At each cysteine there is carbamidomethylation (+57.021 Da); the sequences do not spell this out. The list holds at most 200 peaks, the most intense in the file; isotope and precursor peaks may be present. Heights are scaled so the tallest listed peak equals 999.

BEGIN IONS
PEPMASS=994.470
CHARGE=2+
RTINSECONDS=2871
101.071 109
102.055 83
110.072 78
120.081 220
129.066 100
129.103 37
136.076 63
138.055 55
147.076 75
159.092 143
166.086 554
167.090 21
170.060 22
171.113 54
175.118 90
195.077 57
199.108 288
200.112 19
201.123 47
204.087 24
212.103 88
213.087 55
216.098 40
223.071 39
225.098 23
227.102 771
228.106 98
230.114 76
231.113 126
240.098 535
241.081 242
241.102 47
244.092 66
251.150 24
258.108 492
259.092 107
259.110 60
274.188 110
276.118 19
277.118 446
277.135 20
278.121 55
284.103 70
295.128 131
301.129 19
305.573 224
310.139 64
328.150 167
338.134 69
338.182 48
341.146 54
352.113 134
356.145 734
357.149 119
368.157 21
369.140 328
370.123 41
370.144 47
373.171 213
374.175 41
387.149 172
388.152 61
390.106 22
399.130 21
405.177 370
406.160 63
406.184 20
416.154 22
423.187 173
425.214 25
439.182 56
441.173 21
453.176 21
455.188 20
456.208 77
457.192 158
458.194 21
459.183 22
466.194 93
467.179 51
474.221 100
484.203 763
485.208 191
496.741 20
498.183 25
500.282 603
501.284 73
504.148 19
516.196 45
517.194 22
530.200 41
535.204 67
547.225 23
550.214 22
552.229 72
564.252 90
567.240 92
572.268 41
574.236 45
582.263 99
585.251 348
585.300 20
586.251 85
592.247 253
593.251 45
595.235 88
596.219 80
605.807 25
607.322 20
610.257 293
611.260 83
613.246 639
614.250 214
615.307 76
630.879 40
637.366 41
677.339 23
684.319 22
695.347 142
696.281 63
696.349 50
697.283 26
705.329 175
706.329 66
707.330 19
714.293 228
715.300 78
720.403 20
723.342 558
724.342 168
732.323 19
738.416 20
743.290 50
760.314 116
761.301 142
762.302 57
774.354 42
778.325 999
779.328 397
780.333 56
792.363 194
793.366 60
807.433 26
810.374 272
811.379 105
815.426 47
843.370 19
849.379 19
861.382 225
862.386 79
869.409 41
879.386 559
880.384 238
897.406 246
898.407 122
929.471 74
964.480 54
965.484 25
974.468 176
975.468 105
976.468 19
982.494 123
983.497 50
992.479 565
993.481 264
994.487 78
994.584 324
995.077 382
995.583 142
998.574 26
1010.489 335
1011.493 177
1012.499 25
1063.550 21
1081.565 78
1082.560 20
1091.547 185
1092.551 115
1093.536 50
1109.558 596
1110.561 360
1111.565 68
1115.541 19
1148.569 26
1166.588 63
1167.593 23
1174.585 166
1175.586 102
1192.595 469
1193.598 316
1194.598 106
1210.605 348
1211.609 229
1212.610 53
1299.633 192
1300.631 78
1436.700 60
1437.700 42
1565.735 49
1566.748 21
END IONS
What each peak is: 166.086 -> y1+ | 295.128 -> y2+ | 423.187 -> y3+ | 552.229 -> y4+ | 778.325 -> y6+ | 258.108 -> b2+ | 610.257 -> b5+ | 723.342 -> b6+ | 810.374 -> b7+ | 897.406 -> b8+ | 1010.489 -> b9+ | 1109.558 -> b10+ | 1210.605 -> b11+ | 605.807 -> b11++ | 1436.700 -> b13+ | 1565.735 -> b14+ | 277.118 -> y2-H2O+ | 405.177 -> y3-H2O+ | 406.160 -> y3-NH3+ | 535.204 -> y4-NH3+ | 760.314 -> y6-H2O+ | 761.301 -> y6-NH3+ | 240.098 -> b2-H2O+ | 241.081 -> b2-NH3+ | 368.157 -> b3-H2O+ | 369.140 -> b3-NH3+ | 455.188 -> b4-H2O+ | 592.247 -> b5-H2O+ | 705.329 -> b6-H2O+ | 792.363 -> b7-H2O+ | 992.479 -> b9-H2O+ | 496.741 -> b9-H2O++ | 1091.547 -> b10-H2O+ | 1192.595 -> b11-H2O+ | 102.055 -> a1+ | 230.114 -> a2+ | 582.263 -> a5+ | 695.347 -> a6+ | 869.409 -> a8+ | 982.494 -> a9+ | 1081.565 -> a10+ | 171.113 -> TP-CO internal | 199.108 -> TP internal | 201.123 -> LS internal | 216.098 -> QS internal | 225.098 -> SH internal | 227.102 -> PE internal | 251.150 -> HL internal | 259.092 -> EE internal | 310.139 -> TPE-H2O internal | 328.150 -> TPE internal | 338.134 -> PEE-H2O internal | 338.182 -> SHL internal | 356.145 -> PEE internal | 387.149 -> EEQ internal | 425.214 -> SHLS internal | 457.192 -> TPEE internal | 484.203 -> PEEQ internal | 516.196 -> EEQE internal | 613.246 -> PEEQE internal | 101.071 -> imm. Q | 110.072 -> imm. H | 120.081 -> imm. F | 167.090 -> y1+ iso1 | 200.112 -> TP internal iso1 | 228.106 -> PE internal iso1 | 241.102 -> b2-H2O+ iso1 | 259.110 -> b2+ iso1 | 278.121 -> y2-H2O+ iso1 | 357.149 -> PEE internal iso1 | 370.144 -> b3-NH3+ iso1 | 388.152 -> EEQ internal iso1 | 458.194 -> TPEE internal iso1 | 485.208 -> PEEQ internal iso1 | 593.251 -> b5-H2O+ iso1 | 611.260 -> b5+ iso1 | 614.250 -> PEEQE internal iso1 | 696.349 -> a6+ iso1 | 706.329 -> b6-H2O+ iso1 | 707.330 -> b6-H2O+ iso2 | 724.342 -> b6+ iso1 | 762.302 -> y6-NH3+ iso1 | 779.328 -> y6+ iso1 | 780.333 -> y6+ iso2 | 793.366 -> b7-H2O+ iso1 | 811.379 -> b7+ iso1 | 898.407 -> b8+ iso1 | 983.497 -> a9+ iso1 | 993.481 -> b9-H2O+ iso1 | 994.487 -> b9-H2O+ iso2 | 1011.493 -> b9+ iso1 | 1012.499 -> b9+ iso2 | 1082.560 -> a10+ iso1 | 1092.551 -> b10-H2O+ iso1 | 1110.561 -> b10+ iso1 | 1111.565 -> b10+ iso2 | 1193.598 -> b11-H2O+ iso1 | 1194.598 -> b11-H2O+ iso2 | 1211.609 -> b11+ iso1 | 1212.610 -> b11+ iso2 | 1437.700 -> b13+ iso1 | 1566.748 -> b14+ iso1
Rank 1: EQQSHLSSIVTPEEQEF
Confidence: confident
Mods: none | Theoretical neutral mass: 1986.9171 Da | Intensity explained: 69% | Cleavages seen: 12 of 16 | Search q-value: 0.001 | From protein: Aggrecan core protein (Acan, Q61282) | Protein's organism: Mus musculus | Specificity: one end was not made by the enzyme | Residues the ladder does not order: E1-Q2, Q3-H5, P12-E13

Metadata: Organism(s): Mus musculus. Conditions of this sample: treatment: pulsed SILAC heavy lysine diet. Proteins were cut into peptides with trypsin. Fragmentation: HCD.